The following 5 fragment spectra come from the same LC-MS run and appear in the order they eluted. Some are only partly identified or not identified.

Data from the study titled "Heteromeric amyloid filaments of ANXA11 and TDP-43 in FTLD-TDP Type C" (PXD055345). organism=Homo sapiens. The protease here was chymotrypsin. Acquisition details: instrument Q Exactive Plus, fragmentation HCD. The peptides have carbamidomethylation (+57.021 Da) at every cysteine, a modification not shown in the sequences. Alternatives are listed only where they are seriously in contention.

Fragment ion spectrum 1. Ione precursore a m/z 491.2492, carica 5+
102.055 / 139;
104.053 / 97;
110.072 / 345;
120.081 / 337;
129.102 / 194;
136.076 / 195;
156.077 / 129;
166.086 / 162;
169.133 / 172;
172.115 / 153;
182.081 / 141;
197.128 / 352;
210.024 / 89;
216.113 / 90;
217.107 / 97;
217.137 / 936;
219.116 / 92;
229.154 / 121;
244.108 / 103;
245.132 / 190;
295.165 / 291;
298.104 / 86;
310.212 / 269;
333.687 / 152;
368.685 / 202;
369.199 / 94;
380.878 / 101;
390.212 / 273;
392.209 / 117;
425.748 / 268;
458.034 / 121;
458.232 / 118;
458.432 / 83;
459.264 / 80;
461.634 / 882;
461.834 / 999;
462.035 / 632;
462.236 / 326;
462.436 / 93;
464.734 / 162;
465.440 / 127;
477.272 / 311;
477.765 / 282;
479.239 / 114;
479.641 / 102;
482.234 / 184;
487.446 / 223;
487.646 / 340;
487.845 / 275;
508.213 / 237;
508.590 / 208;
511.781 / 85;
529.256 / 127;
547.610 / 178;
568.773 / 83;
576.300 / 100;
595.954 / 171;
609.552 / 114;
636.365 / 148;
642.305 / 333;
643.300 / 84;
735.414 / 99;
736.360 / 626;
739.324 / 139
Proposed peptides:
  ERLRDGRGVEPEEFDRTSRF picked at isotope +1 | probable
Intensity explained: 24%
Backbone bonds with an ion: 6 of 19
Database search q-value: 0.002
Protein's organism: Homo sapiens
Order taken from the database: E1-R7, G8-E10, P11-E12, F14-D15, R16-R19
Ion assignments:
102.055 / 139 "a1";
104.053 / 97 "?";
110.072 / 345 "?";
120.081 / 337 "immonium F";
129.102 / 194 "?";
136.076 / 195 "?";
156.077 / 129 "?";
166.086 / 162 "y1";
169.133 / 172 "?";
172.115 / 153 "?";
182.081 / 141 "?";
197.128 / 352 "?";
210.024 / 89 "?";
216.113 / 90 "?";
217.107 / 97 "?";
217.137 / 936 "?";
219.116 / 92 "?";
229.154 / 121 "?";
244.108 / 103 "?";
245.132 / 190 "?";
295.165 / 291 "b7(3+)";
298.104 / 86 "?";
310.212 / 269 "?";
333.687 / 152 "y5(2+)";
368.685 / 202 "?";
369.199 / 94 "?";
380.878 / 101 "?";
390.212 / 273 "b10(3+)";
392.209 / 117 "?";
425.748 / 268 "?";
458.034 / 121 "?";
458.232 / 118 "?";
458.432 / 83 "?";
459.264 / 80 "?";
461.634 / 882 "?";
461.834 / 999 "?";
462.035 / 632 "?";
462.236 / 326 "?";
462.436 / 93 "?";
464.734 / 162 "y7(2+)";
465.440 / 127 "?";
477.272 / 311 "?";
477.765 / 282 "?";
479.239 / 114 "?";
479.641 / 102 "?";
482.234 / 184 "?";
487.446 / 223 "precursor-H2O(5+)";
487.646 / 340 "precursor-NH3(5+)";
487.845 / 275 "precursor-NH3(5+) 13C";
508.213 / 237 "?";
508.590 / 208 "b13(3+)";
511.781 / 85 "b9-NH3(2+)";
529.256 / 127 "y8(2+)";
547.610 / 178 "?";
568.773 / 83 "?";
576.300 / 100 "b10-NH3(2+)";
595.954 / 171 "b15(3+)";
609.552 / 114 "?";
636.365 / 148 "?";
642.305 / 333 "y10(2+)";
643.300 / 84 "?";
735.414 / 99 "?";
736.360 / 626 "?";
739.324 / 139 "?"

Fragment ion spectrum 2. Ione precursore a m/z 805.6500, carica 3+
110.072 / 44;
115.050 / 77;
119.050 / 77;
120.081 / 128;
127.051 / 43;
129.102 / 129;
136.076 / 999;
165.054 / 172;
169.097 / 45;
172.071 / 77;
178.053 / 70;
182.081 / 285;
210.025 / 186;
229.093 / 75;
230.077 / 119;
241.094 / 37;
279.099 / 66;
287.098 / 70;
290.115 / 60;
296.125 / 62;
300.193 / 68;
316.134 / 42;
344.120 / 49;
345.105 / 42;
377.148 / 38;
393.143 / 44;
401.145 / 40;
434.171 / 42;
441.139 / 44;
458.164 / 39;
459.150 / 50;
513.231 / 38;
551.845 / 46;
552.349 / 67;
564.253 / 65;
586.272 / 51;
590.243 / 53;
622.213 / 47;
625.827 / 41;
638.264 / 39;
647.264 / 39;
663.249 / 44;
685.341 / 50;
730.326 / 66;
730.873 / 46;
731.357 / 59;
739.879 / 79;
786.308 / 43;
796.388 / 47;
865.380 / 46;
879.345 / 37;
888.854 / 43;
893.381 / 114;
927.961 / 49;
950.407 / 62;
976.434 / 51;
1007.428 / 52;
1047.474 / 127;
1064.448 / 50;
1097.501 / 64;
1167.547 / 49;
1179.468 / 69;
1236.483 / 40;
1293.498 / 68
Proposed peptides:
  GGGGGGSRGSYGGGDGGYN(deam)GFGGDGGNY picked at isotope +1 | probable
Intensity explained: 55%
Backbone bonds with an ion: 15 of 27
Protein's organism: Homo sapiens
Order taken from the database: G5-R8, G9-S10, Y18-G20, F21-G26
Ion assignments:
110.072 / 44 "?";
115.050 / 77 "b2";
119.050 / 77 "?";
120.081 / 128 "immonium F";
127.051 / 43 "?";
129.102 / 129 "?";
136.076 / 999 "immonium Y";
165.054 / 172 "?";
169.097 / 45 "?";
172.071 / 77 "b3";
178.053 / 70 "?";
182.081 / 285 "y1";
210.025 / 186 "?";
229.093 / 75 "b4";
230.077 / 119 "internal GGD";
241.094 / 37 "?";
279.099 / 66 "y2-NH3";
287.098 / 70 "internal GGGD";
290.115 / 60 "?";
296.125 / 62 "y2";
300.193 / 68 "?";
316.134 / 42 "?";
344.120 / 49 "internal DGGN";
345.105 / 42 "?";
377.148 / 38 "internal N(deam)GFG";
393.143 / 44 "y4-NH3";
401.145 / 40 "?";
434.171 / 42 "?";
441.139 / 44 "?";
458.164 / 39 "?";
459.150 / 50 "?";
513.231 / 38 "?";
551.845 / 46 "?";
552.349 / 67 "?";
564.253 / 65 "?";
586.272 / 51 "b8";
590.243 / 53 "b15(2+)";
622.213 / 47 "y7-NH3";
625.827 / 41 "?";
638.264 / 39 "b17-H2O(2+)";
647.264 / 39 "b17(2+)";
663.249 / 44 "?";
685.341 / 50 "?";
730.326 / 66 "b10";
730.873 / 46 "?";
731.357 / 59 "?";
739.879 / 79 "?";
786.308 / 43 "y8";
796.388 / 47 "?";
865.380 / 46 "?";
879.345 / 37 "b21-H2O(2+)";
888.854 / 43 "?";
893.381 / 114 "b11";
927.961 / 49 "?";
950.407 / 62 "b12";
976.434 / 51 "?";
1007.428 / 52 "b13";
1047.474 / 127 "?";
1064.448 / 50 "b14";
1097.501 / 64 "?";
1167.547 / 49 "?";
1179.468 / 69 "b15";
1236.483 / 40 "b16";
1293.498 / 68 "?"

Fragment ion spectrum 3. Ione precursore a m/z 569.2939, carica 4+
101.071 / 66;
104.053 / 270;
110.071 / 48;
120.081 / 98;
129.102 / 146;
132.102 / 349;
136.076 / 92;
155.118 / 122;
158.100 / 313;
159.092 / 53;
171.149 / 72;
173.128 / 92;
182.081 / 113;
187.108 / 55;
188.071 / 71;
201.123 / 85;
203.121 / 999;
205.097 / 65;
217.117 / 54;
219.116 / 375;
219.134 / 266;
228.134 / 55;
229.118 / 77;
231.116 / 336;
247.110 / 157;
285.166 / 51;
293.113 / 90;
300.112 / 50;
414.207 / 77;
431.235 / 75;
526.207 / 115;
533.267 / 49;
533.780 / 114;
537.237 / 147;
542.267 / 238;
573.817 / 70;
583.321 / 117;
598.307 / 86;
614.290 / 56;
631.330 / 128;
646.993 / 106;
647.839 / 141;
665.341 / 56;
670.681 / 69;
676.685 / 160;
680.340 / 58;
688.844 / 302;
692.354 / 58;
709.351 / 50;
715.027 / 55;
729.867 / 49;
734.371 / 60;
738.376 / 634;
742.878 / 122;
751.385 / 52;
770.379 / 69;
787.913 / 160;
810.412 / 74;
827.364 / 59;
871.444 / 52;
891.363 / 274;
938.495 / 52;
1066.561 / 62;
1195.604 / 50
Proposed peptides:
  RQEQIDN(deam)QTRITKEAGSVSL | likely
  RQEQIDNQ(deam)TRITKEAGSVSL | unlikely
These differ only in where the modification sits.
Protein's organism: Homo sapiens
Ion assignments under the best match:
101.071 / 66 "immonium Q";
104.053 / 270 "?";
110.071 / 48 "?";
120.081 / 98 "?";
129.102 / 146 "?";
132.102 / 349 "y1";
136.076 / 92 "?";
155.118 / 122 "?";
158.100 / 313 "?";
159.092 / 53 "?";
171.149 / 72 "?";
173.128 / 92 "?";
182.081 / 113 "?";
187.108 / 55 "?";
188.071 / 71 "?";
201.123 / 85 "y2-H2O";
203.121 / 999 "?";
205.097 / 65 "?";
217.117 / 54 "?";
219.116 / 375 "?";
219.134 / 266 "y2";
228.134 / 55 "?";
229.118 / 77 "?";
231.116 / 336 "?";
247.110 / 157 "?";
285.166 / 51 "b2";
293.113 / 90 "?";
300.112 / 50 "?";
414.207 / 77 "b3";
431.235 / 75 "?";
526.207 / 115 "?";
533.267 / 49 "?";
533.780 / 114 "?";
537.237 / 147 "?";
542.267 / 238 "b4";
573.817 / 70 "?";
583.321 / 117 "?";
598.307 / 86 "?";
614.290 / 56 "?";
631.330 / 128 "?";
646.993 / 106 "?";
647.839 / 141 "?";
665.341 / 56 "?";
670.681 / 69 "?";
676.685 / 160 "?";
680.340 / 58 "?";
688.844 / 302 "?";
692.354 / 58 "b11(2+)";
709.351 / 50 "?";
715.027 / 55 "b19(3+)";
729.867 / 49 "?";
734.371 / 60 "b12-NH3(2+)";
738.376 / 634 "?";
742.878 / 122 "b12(2+)";
751.385 / 52 "?";
770.379 / 69 "b6";
787.913 / 160 "?";
810.412 / 74 "y15(2+)";
827.364 / 59 "?";
871.444 / 52 "b14(2+)";
891.363 / 274 "?";
938.495 / 52 "?";
1066.561 / 62 "?";
1195.604 / 50 "?"

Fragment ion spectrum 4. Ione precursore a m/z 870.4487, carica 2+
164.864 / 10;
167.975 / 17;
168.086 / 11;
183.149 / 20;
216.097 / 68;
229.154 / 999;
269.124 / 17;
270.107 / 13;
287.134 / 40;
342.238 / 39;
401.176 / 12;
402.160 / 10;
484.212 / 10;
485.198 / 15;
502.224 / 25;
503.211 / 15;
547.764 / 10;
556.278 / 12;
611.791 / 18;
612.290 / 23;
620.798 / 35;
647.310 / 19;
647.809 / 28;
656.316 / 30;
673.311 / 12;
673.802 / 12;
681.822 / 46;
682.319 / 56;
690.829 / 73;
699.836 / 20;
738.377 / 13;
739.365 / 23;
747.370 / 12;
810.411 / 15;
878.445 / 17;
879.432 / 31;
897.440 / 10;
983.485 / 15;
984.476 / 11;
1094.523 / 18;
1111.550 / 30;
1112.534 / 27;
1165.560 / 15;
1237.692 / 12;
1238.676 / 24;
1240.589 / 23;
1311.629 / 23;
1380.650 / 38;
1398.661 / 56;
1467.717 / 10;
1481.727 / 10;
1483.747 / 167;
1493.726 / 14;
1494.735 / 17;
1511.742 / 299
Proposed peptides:
  TNANTPDRLQQ(deam)ASLPL | probable
  TNANTPDRLQ(deam)QASLPL | unlikely
  TNAN(deam)TPDRLQQASLPL | unlikely
These differ only in where the modification sits.
Intensity explained: 85%
Backbone bonds with an ion: 10 of 15
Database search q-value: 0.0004
Protein's organism: Bos taurus
Order taken from the database: T1-N2, P6-L9, P15-L16
Ion assignments under the best match:
164.864 / 10 "?";
167.975 / 17 "?";
168.086 / 11 "?";
183.149 / 20 "?";
216.097 / 68 "b2";
229.154 / 999 "y2";
269.124 / 17 "b3-H2O";
270.107 / 13 "b3-NH3";
287.134 / 40 "b3";
342.238 / 39 "y3";
401.176 / 12 "b4";
402.160 / 10 "?";
484.212 / 10 "b5-H2O";
485.198 / 15 "b5-NH3";
502.224 / 25 "b5";
503.211 / 15 "?";
547.764 / 10 "b10-NH3(2+)";
556.278 / 12 "b10(2+)";
611.791 / 18 "b11-H2O(2+)";
612.290 / 23 "b11-NH3(2+)";
620.798 / 35 "b11(2+)";
647.310 / 19 "b12-H2O(2+)";
647.809 / 28 "b12-NH3(2+)";
656.316 / 30 "b12(2+)";
673.311 / 12 "?";
673.802 / 12 "?";
681.822 / 46 "?";
682.319 / 56 "?";
690.829 / 73 "b13-H2O(2+)";
699.836 / 20 "b13(2+)";
738.377 / 13 "?";
739.365 / 23 "?";
747.370 / 12 "b14-H2O(2+)";
810.411 / 15 "?";
878.445 / 17 "?";
879.432 / 31 "?";
897.440 / 10 "?";
983.485 / 15 "b9";
984.476 / 11 "?";
1094.523 / 18 "b10-NH3";
1111.550 / 30 "b10";
1112.534 / 27 "?";
1165.560 / 15 "?";
1237.692 / 12 "?";
1238.676 / 24 "y11";
1240.589 / 23 "b11";
1311.629 / 23 "b12";
1380.650 / 38 "b13-H2O";
1398.661 / 56 "b13";
1467.717 / 10 "?";
1481.727 / 10 "?";
1483.747 / 167 "a14";
1493.726 / 14 "b14-H2O";
1494.735 / 17 "b14-H2O 13C";
1511.742 / 299 "b14"

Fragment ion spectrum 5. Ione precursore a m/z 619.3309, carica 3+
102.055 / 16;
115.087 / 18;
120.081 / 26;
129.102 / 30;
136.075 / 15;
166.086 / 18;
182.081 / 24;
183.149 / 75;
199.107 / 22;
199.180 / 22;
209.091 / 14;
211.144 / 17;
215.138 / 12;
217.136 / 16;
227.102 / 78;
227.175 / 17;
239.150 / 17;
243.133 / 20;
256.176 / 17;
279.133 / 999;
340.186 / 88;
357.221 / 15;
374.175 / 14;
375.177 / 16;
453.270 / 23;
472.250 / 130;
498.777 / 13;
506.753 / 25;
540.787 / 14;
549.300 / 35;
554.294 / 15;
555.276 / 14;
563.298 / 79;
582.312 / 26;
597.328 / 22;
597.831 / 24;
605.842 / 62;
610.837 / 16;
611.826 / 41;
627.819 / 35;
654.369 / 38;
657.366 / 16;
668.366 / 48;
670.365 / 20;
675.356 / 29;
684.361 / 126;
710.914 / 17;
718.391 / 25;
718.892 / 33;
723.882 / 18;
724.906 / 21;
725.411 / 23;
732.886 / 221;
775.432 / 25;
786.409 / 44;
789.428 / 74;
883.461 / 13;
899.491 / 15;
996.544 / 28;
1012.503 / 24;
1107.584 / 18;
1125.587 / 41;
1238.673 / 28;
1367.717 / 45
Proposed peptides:
  VRTN(deam)GKEPELLEPIPY | confident
Intensity explained: 79%
Backbone bonds with an ion: 13 of 15
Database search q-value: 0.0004
Protein's organism: Homo sapiens
Order taken from the database: V1-R2, G5-K6
Ion assignments:
102.055 / 16 "immonium E";
115.087 / 18 "?";
120.081 / 26 "b2-NH3(2+)";
129.102 / 30 "?";
136.075 / 15 "immonium Y";
166.086 / 18 "?";
182.081 / 24 "y1";
183.149 / 75 "internal PI-CO";
199.107 / 22 "internal EP-CO";
199.180 / 22 "internal LL-CO";
209.091 / 14 "internal EP-H2O";
211.144 / 17 "internal PI";
215.138 / 12 "internal EL-CO";
217.136 / 16 "?";
227.102 / 78 "internal EP";
227.175 / 17 "internal LL";
239.150 / 17 "b2-NH3";
243.133 / 20 "internal EL";
256.176 / 17 "b2";
279.133 / 999 "y2";
340.186 / 88 "internal PEL";
357.221 / 15 "b3";
374.175 / 14 "?";
375.177 / 16 "?";
453.270 / 23 "internal PELL";
472.250 / 130 "b4";
498.777 / 13 "?";
506.753 / 25 "b9(2+)";
540.787 / 14 "?";
549.300 / 35 "?";
554.294 / 15 "b10-H2O(2+)";
555.276 / 14 "?";
563.298 / 79 "b10(2+)";
582.312 / 26 "internal PELLE";
597.328 / 22 "?";
597.831 / 24 "?";
605.842 / 62 "?";
610.837 / 16 "b11-H2O(2+)";
611.826 / 41 "?";
627.819 / 35 "?";
654.369 / 38 "?";
657.366 / 16 "b6";
668.366 / 48 "?";
670.365 / 20 "?";
675.356 / 29 "b12-H2O(2+)";
684.361 / 126 "b12(2+)";
710.914 / 17 "?";
718.391 / 25 "?";
718.892 / 33 "?";
723.882 / 18 "b13-H2O(2+)";
724.906 / 21 "?";
725.411 / 23 "?";
732.886 / 221 "b13(2+)";
775.432 / 25 "?";
786.409 / 44 "b7";
789.428 / 74 "b14(2+)";
883.461 / 13 "b8";
899.491 / 15 "?";
996.544 / 28 "?";
1012.503 / 24 "b9";
1107.584 / 18 "b10-H2O";
1125.587 / 41 "b10";
1238.673 / 28 "b11";
1367.717 / 45 "b12"